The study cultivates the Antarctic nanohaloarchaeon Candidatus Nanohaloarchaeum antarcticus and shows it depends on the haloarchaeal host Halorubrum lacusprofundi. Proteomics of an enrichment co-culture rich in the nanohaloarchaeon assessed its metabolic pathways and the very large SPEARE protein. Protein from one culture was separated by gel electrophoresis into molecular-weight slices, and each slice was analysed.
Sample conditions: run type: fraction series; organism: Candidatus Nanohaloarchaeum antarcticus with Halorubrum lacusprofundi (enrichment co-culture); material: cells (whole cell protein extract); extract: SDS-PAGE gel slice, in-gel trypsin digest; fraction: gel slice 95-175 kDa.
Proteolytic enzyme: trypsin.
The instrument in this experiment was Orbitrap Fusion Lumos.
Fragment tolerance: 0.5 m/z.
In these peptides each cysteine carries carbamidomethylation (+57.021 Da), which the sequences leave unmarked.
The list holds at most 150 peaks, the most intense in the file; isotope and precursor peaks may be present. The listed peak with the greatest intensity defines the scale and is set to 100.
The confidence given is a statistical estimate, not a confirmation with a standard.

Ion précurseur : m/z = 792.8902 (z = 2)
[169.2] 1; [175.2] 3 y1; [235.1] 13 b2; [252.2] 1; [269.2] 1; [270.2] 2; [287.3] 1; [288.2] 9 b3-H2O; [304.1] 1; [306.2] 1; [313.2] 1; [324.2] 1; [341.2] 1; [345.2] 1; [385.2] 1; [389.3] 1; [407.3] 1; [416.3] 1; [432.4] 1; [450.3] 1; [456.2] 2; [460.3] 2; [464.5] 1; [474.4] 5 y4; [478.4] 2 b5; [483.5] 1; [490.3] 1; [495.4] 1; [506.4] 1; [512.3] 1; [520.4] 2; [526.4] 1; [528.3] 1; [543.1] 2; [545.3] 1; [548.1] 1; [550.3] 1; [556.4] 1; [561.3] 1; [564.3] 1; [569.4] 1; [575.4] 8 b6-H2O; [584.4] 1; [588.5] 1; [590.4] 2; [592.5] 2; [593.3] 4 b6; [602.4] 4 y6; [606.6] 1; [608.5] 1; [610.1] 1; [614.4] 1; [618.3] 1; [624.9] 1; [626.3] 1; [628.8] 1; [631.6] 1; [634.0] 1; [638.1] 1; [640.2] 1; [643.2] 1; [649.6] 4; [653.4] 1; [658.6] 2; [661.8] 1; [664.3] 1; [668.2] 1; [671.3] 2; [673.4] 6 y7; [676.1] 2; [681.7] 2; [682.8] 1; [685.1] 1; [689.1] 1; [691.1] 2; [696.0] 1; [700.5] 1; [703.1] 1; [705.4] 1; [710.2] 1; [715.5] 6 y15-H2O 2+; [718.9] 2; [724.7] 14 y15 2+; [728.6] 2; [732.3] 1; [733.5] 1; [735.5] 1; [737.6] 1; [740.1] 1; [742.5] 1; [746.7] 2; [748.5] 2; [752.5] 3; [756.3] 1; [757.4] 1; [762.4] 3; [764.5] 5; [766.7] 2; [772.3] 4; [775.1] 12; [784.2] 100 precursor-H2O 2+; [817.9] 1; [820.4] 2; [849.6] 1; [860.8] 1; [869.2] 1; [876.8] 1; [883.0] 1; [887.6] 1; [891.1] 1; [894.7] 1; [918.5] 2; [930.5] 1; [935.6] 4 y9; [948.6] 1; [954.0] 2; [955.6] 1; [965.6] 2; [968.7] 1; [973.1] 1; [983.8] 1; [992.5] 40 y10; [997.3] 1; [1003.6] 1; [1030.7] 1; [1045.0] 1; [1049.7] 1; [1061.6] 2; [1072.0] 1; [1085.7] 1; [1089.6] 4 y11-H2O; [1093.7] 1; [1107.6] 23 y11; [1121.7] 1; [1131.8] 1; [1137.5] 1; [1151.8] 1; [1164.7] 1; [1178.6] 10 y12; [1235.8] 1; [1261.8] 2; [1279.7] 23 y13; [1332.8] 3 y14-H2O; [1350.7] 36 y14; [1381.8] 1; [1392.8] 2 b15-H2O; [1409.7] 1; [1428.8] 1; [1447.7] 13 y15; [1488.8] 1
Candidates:
#1 HPATADGYVAGAAVER: 99%
Modified residues: none | Elemental formula: C68H105N21O23 | Monoisotopic mass: 1583.7692 Da | Precursor error: -2.1 ppm | Observed mass: 1583.766 Da | Residues the ladder does not order: Y8-V9, G11-A12, A13-E15